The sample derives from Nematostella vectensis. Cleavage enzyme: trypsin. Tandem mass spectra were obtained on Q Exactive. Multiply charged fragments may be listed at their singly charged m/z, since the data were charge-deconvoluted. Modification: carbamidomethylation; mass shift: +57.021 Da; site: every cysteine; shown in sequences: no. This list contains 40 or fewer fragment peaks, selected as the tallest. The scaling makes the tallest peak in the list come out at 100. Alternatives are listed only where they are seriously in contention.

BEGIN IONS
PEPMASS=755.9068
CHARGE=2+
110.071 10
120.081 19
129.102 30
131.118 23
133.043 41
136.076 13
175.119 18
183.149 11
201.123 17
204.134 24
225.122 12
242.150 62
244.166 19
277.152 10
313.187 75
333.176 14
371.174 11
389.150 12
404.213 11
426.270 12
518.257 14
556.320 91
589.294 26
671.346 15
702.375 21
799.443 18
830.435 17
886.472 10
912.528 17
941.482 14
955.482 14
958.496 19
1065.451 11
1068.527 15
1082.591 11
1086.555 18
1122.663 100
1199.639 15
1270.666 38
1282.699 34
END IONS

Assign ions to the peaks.
m/z 175.119: y1
m/z 556.320: y5
m/z 671.346: y6
m/z 799.443: y7
m/z 912.528: y8
m/z 1122.663: y10
m/z 1282.699: y11
m/z 389.150: b3
m/z 955.482: b8
m/z 518.257: b9-NH3²⁺
m/z 201.123: a2
m/z 371.174: int(ICP)
m/z 133.043: imm(C(cam))

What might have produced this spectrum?
DICPILKDPNAVR (confidence 0.99)